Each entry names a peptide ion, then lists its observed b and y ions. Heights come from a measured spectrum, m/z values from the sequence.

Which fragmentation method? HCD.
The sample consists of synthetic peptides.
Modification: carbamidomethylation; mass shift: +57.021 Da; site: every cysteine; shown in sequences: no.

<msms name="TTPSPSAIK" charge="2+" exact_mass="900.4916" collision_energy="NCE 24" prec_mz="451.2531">
<mzs>147.113 203.103 260.197 350.205 400.729 515.319 602.351 699.404</mzs>
<intensities>8.1 29.2 1.3 100.0 4.6 12.6 4.8 74.3</intensities>
<ann>"y1" "b2" "y2" "y7^2+" "y8^2+" "y5" "y6" "y7"</ann>
</msms>

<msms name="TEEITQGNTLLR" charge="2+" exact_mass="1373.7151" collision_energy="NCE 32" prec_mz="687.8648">
<mzs>175.119 231.098 288.203 360.140 451.756 473.224 502.335 574.272 616.378 673.399 801.458 902.505 1015.589 1144.632</mzs>
<intensities>62.9 79.7 10.9 81.9 4.1 7.7 7.0 7.4 5.2 63.5 42.8 100.0 26.5 25.8</intensities>
<ann>"y1" "b2" "y2" "b3" "y8^2+" "b4" "y4" "b5" "y5" "y6" "y7" "y8" "y9" "y10"</ann>
</msms>

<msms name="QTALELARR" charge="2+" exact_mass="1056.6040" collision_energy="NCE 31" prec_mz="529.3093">
<mzs>175.119 230.114 258.174 301.151 322.696 331.220 379.238 402.257 414.235 414.756 442.253 465.280 515.341 543.277 644.384 757.468 828.505 883.500 929.553</mzs>
<intensities>100.0 33.8 12.7 14.6 2.2 2.0 6.9 12.2 3.6 19.1 3.2 25.7 29.7 6.8 27.1 17.3 33.6 43.1 7.3</intensities>
<ann>"y1" "b2" "y4^2+" "b3" "y5^2+" "y2" "y6^2+" "y3" "b4" "y7^2+" "b8^2+" "y8^2+" "y4" "b5" "y5" "y6" "y7" "b8" "y8"</ann>
</msms>

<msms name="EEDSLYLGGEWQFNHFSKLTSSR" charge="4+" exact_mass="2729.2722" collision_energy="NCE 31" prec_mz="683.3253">
<mzs>175.119 259.092 262.151 349.183 374.119 389.725 441.898 450.231 461.151 463.259 484.585 531.788 546.611 563.315 574.235 588.810 589.625 608.632 627.639 662.344 665.334 691.410 719.689 726.373 737.299 757.383 778.442 819.413 883.934 912.445 925.510 940.956 997.498 1062.569 1079.029 1176.612 1323.680</mzs>
<intensities>4.5 11.9 1.7 6.5 3.2 2.6 1.2 15.6 2.8 5.2 1.2 6.9 14.1 13.9 6.4 10.1 4.9 13.5 55.7 33.3 43.9 3.8 17.3 23.8 7.1 2.6 10.3 38.3 6.1 16.4 7.5 100.0 24.7 3.8 8.5 3.7 2.7</intensities>
<ann>"y1" "b2" "y2" "y3" "b3" "y7^2+" "y11^3+" "y4" "b4" "y8^2+" "y12^3+" "y9^2+" "y13^3+" "y5" "b5" "y10^2+" "y14^3+" "y15^3+" "y16^3+" "y11^2+" "y17^3+" "y6" "y18^3+" "y12^2+" "b6" "y19^3+" "y7" "y13^2+" "y14^2+" "y15^2+" "y8" "y16^2+" "y17^2+" "y9" "y18^2+" "y10" "y11"</ann>
</msms>

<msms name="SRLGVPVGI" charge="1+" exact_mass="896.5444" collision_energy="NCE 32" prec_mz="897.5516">
<mzs>244.140 288.192 385.245 414.246 513.314 766.457</mzs>
<intensities>14.2 4.7 100.0 8.2 24.4 6.4</intensities>
<ann>"b2" "y3" "y4" "b4" "b5" "b8"</ann>
</msms>

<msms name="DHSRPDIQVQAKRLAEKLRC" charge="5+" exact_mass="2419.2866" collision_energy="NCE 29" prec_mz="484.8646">
<mzs>179.048 224.620 248.617 253.093 288.668 297.143 317.154 335.150 340.125 354.657 411.199 415.580 448.234 458.266 475.228 491.289 496.226 523.300 524.762 533.975 571.670 576.329 587.348 610.012 615.662 622.866 642.363 658.361 686.896 705.371 736.430 800.459 821.390 949.449</mzs>
<intensities>37.5 4.9 11.4 79.9 10.9 4.0 3.6 16.2 2.0 38.2 14.5 8.4 57.9 16.7 100.0 20.5 4.2 9.3 24.7 10.3 20.8 20.0 23.6 8.6 6.3 96.5 9.4 6.3 52.0 3.3 22.3 4.7 7.0 6.1</intensities>
<ann>"y1" "y3^2+" "b4^2+" "b2" "y4^2+" "b5^2+" "b8^3+" "y2" "b3" "b6^2+" "b7^2+" "y10^3+" "y3" "y11^3+" "b8^2+" "y12^3+" "b4" "y8^2+" "b9^2+" "y13^3+" "y14^3+" "y4" "y9^2+" "y15^3+" "b16^3+" "y10^2+" "y16^3+" "b17^3+" "y11^2+" "y5" "y12^2+" "y13^2+" "b7" "b8"</ann>
</msms>

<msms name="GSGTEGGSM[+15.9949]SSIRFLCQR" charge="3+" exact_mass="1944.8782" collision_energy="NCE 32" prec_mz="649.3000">
<mzs>145.061 175.119 202.082 303.130 303.178 432.173 440.235 463.208 496.777 540.293 576.292 583.809 657.326 700.842 723.361 729.353 757.864 822.385 872.909 901.420</mzs>
<intensities>9.1 8.2 2.4 7.4 1.9 1.6 1.8 3.9 2.3 5.7 5.7 12.0 7.5 6.3 3.3 23.1 100.0 48.0 7.2 10.4</intensities>
<ann>"b2" "y1" "b3" "b4" "y2" "b5" "y6^2+" "y3" "y7^2+" "y8^2+" "y4" "y9^2+" "y10^2+" "y11^2+" "y5" "y12^2+" "y13^2+" "y14^2+" "y15^2+" "y16^2+"</ann>
</msms>